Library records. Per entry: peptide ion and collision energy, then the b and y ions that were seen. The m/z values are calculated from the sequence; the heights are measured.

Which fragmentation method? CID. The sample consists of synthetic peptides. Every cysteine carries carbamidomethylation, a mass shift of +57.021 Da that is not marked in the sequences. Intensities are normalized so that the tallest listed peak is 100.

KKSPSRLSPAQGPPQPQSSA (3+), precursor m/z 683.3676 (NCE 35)
442.769;1 "b8^2"
489.230;22 "y5"
526.814;2 "b10^2"
590.844;5 "b11^2"
617.289;1 "y6"
619.354;8 "b12^2"
667.881;2 "b13^2"
716.407;2 "b14^2"
780.436;100 "b15^2"
811.394;2 "y8"
828.963;3 "b16^2"
868.416;3 "y9"
884.531;2 "b8"
892.992;25 "b17^2"
896.453;2 "y18^2"
936.508;4 "b18^2"
960.500;2 "y19^2"

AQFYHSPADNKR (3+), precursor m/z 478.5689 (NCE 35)
175.119;4 "y1"
200.103;16 "b2"
209.132;5 "y3^2"
302.164;1 "y5^2"
303.214;3 "y2"
347.171;4 "b3"
350.690;9 "y6^2"
367.666;1 "b6^2"
394.206;9 "y7^2"
416.193;7 "b7^2"
417.257;6 "y3"
451.711;4 "b8^2"
462.736;10 "y8^2"
510.235;1 "b4"
532.284;4 "y4"
544.268;26 "y9^2"
603.321;4 "y5"
617.802;100 "y10^2"
630.294;4 "b11^2"
647.294;2 "b5"
681.831;4 "y11^2"
700.374;9 "y6"
734.326;2 "b6"
787.406;5 "y7"
1017.442;2 "b9"

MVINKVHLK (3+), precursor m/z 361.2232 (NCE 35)
147.113;2 "y1"
199.132;1 "y3^2"
231.116;18 "b2"
248.666;2 "y4^2"
260.197;2 "y2"
343.207;4 "b6^2"
344.200;2 "b3"
369.735;7 "y6^2"
397.256;3 "y3"
411.736;1 "b7^2"
426.277;100 "y7^2"
468.278;5 "b8^2"
475.811;67 "y8^2"
496.324;3 "y4"
624.419;3 "y5"
738.462;2 "y6"

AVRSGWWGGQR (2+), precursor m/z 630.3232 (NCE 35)
303.178;2 "y2"
327.214;30 "b3"
360.199;7 "y3"
395.193;4 "y6^2"
414.246;7 "b4"
417.220;32 "y4"
450.727;5 "b8^2"
467.220;2 "y8^2"
471.267;9 "b5"
479.238;2 "b9^2"
543.267;7 "b10^2"
545.271;23 "y9^2"
594.805;12 "y10^2"
603.300;53 "y5"
657.347;32 "b6"
789.379;19 "y6"
843.426;54 "b7"
846.401;51 "y7"
900.448;26 "b8"
933.433;100 "y8"
957.469;19 "b9"
1085.528;47 "b10"

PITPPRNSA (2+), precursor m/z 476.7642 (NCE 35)
211.144;33 "b2"
312.192;54 "b3"
321.172;6 "y6^2"
371.696;12 "y7^2"
428.238;2 "y8^2"
432.240;7 "b8^2"
447.231;2 "y4"
544.284;4 "y5"
641.337;84 "y6"
742.384;100 "y7"
855.468;2 "y8"

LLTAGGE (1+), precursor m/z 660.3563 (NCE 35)
205.082;3 "y2"
227.175;6 "b2"
262.103;17 "y3"
328.223;13 "b3"
333.140;28 "y4"
399.260;19 "b4"
434.188;100 "y5"
456.282;41 "b5"
513.303;31 "b6"
547.272;10 "y6"

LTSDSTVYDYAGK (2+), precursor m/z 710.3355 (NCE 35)
204.134;3 "y2"
215.139;8 "b2"
275.171;9 "y3"
302.171;1 "b3"
358.666;1 "y6^2"
417.198;13 "b4"
438.235;26 "y4"
458.724;6 "y8^2"
502.240;2 "y9^2"
504.230;8 "b5"
553.262;29 "y5"
603.270;15 "y11^2"
605.278;9 "b6"
653.794;12 "y12^2"
716.325;58 "y6"
815.393;49 "y7"
867.409;6 "b8"
916.441;40 "y8"
982.436;11 "b9"
1003.473;34 "y9"
1118.500;18 "y10"
1145.500;4 "b10"
1205.532;100 "y11"
1216.537;6 "b11"
1273.558;2 "b12"
1306.580;6 "y12"

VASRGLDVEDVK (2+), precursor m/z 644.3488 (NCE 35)
246.181;21 "y2"
361.208;5 "y3"
399.727;1 "b8^2"
414.246;3 "b4"
464.248;1 "b9^2"
490.251;2 "y4"
521.762;8 "b10^2"
559.296;4 "y10^2"
571.296;3 "b11^2"
584.352;4 "b6"
589.319;26 "y5"
594.815;3 "y11^2"
699.378;45 "b7"
704.346;3 "y6"
798.447;8 "b8"
874.452;4 "y8"
927.489;13 "b9"
1042.516;100 "b10"
1141.585;21 "b11"

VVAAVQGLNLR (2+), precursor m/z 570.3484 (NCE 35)
175.119;11 "y1"
199.144;18 "b2"
270.181;22 "b3"
288.203;18 "y2"
341.218;55 "b4"
350.709;4 "y6^2"
400.243;7 "y7^2"
402.246;44 "y3"
435.761;5 "y8^2"
440.287;66 "b5"
471.280;40 "y9^2"
515.330;17 "y4"
520.814;11 "y10^2"
625.367;11 "b7"
700.410;100 "y6"
738.451;23 "b8"
799.478;45 "y7"
852.494;9 "b9"
870.516;24 "y8"
941.553;49 "y9"
965.578;12 "b10"

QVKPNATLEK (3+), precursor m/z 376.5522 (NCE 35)
147.113;50 "y1"
389.239;100 "y3"
450.761;75 "y8^2"
490.287;75 "y4"
491.272;75 "b9^2"

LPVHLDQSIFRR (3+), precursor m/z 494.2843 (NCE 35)
211.144;10 "b2"
310.213;3 "b3"
403.735;48 "y6^2"
447.271;6 "b4"
461.249;23 "y7^2"
478.288;6 "y3"
517.791;48 "y8^2"
586.320;90 "y9^2"
635.854;81 "y10^2"
653.867;6 "b11^2"
675.382;19 "b6"
684.381;100 "y11^2"
806.463;3 "y6"